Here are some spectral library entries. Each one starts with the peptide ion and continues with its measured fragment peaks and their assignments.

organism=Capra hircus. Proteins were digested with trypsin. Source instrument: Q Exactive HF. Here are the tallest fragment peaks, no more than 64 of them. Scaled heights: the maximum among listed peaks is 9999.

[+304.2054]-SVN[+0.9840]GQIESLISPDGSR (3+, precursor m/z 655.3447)
```
* 101.071/1146 Q immonium
* 102.055/1533 E immonium
* 139.086/592
* 141.091/724
* 143.104/701
* 145.101/1219
* 147.109/1394
* 149.116/690
* 157.096/604
* 158.092/689 y1-NH3
* 173.056/627 N[+0.9840]G internal
* 173.129/1139 SL-CO internal
* 175.119/1903 y1
* 190.082/955
* 197.129/572
* 199.072/832
* 201.124/960 SL internal
* 201.180/1434
* 203.184/737
* 219.192/1184
* 221.195/829
* 243.135/795 IE internal
* 266.128/1030 y5^2
* 301.115/1106 N[+0.9840]GQ internal
* 302.147/567 y3-NH3
* 304.226/636
* 305.208/1483
* 312.156/917
* 319.173/8476 y3
* 374.230/1865
* 392.241/3359 b1
* 418.293/1759
* 434.195/746 y4
* 446.782/620
* 451.316/1293
* 463.316/825 a2
* 473.298/1266 b2-H2O
* 491.310/3945 b2
* 514.225/1356 y5-NH3
* 530.339/853
* 531.253/3667 y5
* 601.260/716 y6-NH3
* 606.337/3657 b3
* 618.284/6362 y6
* 644.390/547
* 663.358/2707 b4
* 680.384/620
* 709.418/768
* 731.368/5537 y7
* 763.420/1575 a5
* 773.403/600 b5-H2O
* 791.416/9999 b5
* 795.507/547
* 844.458/1063 y8
* 879.530/562
* 891.555/948
* 892.559/1672
* 904.499/1557 b6
* 931.483/2680 y9
* 1033.548/734 b7
* 1060.522/1396 y10
* 1102.563/1764 b8-H2O
* 1103.542/600 b8-NH3
* 1120.577/817 b8
```
Est. probability: 0.99

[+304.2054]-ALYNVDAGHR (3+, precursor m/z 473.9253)
```
* 110.071/1835 H immonium
* 136.076/8363 Y immonium
* 138.128/326
* 141.093/309
* 145.101/226
* 147.109/468
* 150.317/263
* 153.107/1496
* 158.094/497 y1-NH3
* 159.104/226
* 169.097/419
* 169.170/3313
* 171.301/317
* 175.119/2673 y1
* 186.124/369
* 195.089/559 GH internal
* 201.183/391
* 203.185/251
* 227.410/309
* 227.435/380
* 252.147/419
* 266.126/505 AGH internal
* 271.193/9999
* 278.117/385
* 295.152/558 y2-NH3
* 304.227/294
* 305.209/543
* 348.252/467 a1
* 352.176/243 y3-NH3
* 369.201/659 y3
* 375.245/412
* 376.246/6210 b1
* 423.210/527 y4-NH3
* 440.236/3193 y4
* 461.335/981 a2
* 489.331/3261 b2
* 555.261/1658 y5
* 565.247/244
* 580.114/248
* 624.397/340 a3
* 652.400/741 b3
* 654.331/554 y6
* 751.351/302 y7-NH3
* 766.440/643 b4
* 768.380/586 y7
```
Est. probability: 0.99

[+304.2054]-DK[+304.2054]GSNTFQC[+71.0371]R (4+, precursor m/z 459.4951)
```
* 101.071/813 Q immonium
* 110.071/4797
* 112.087/1291 R-NH3 immonium
* 123.092/2165
* 125.099/1138
* 136.076/933
* 141.093/1606
* 143.082/900
* 143.101/1015
* 145.100/1557
* 147.109/804
* 151.087/1516
* 153.093/1351
* 153.107/9999
* 157.097/972
* 159.104/1061
* 163.112/1272
* 165.118/1143
* 171.078/1191
* 171.280/1071
* 175.118/3714 y1
* 181.089/848
* 201.182/3604
* 203.185/2026
* 205.191/864
* 219.193/2441
* 221.194/1427
* 223.202/1034
* 227.433/1011
* 244.075/934
* 305.209/2778 whole tag
* 323.222/863
* 349.168/1761 y2
* 420.236/2642 b1
* 426.772/1073 b2^2
* 449.262/862
* 451.314/1510
* 455.281/1364 b3^2
* 477.223/4542 y3
* 504.305/803
* 555.818/1033 b5^2
* 614.363/897
* 624.294/2309 y4
* 634.337/904
* 725.329/856 y5
* 738.428/2350
* 1240.888/976
* 1498.880/1096
```
Est. probability: 0.90